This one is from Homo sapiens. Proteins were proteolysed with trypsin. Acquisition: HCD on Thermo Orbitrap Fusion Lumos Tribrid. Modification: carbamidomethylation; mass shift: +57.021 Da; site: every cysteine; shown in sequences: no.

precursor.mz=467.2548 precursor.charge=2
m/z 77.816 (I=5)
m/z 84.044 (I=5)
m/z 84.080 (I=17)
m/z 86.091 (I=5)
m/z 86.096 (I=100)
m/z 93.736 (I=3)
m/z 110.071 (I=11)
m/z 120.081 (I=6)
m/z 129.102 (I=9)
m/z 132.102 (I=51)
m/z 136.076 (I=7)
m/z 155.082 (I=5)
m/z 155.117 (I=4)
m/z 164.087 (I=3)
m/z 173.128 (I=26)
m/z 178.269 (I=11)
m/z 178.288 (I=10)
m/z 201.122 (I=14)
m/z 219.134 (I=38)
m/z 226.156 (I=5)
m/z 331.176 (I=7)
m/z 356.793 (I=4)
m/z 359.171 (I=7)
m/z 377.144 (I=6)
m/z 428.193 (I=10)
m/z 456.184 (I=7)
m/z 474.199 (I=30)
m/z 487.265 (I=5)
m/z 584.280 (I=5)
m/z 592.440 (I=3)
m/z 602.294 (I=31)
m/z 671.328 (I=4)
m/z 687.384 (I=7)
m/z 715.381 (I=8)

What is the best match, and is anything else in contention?
KPGGFDISL (very strong, 99%)

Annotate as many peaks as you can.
{"y_1": 132.10, "y_2": 219.13, "b_2": 226.16, "b_5": 487.27, "b_6": 602.29, "b_7": 715.38, "y_2-18": 201.12, "b_6-18": 584.28, "a_7": 687.38, "internal PG": 155.08, "internal PGGF": 359.17, "internal GGFD": 377.14, "internal PGGFD": 474.20, "Imm-K-17": 84.08, "Imm-L/I": 86.10, "Imm-F": 120.08}

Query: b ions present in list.
b2, b5, b6 and b7.

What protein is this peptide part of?
X-ray repair cross-complementing protein 6 (XRCC6, P12956), residues 207 to 215.

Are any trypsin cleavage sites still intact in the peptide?
No missed sites.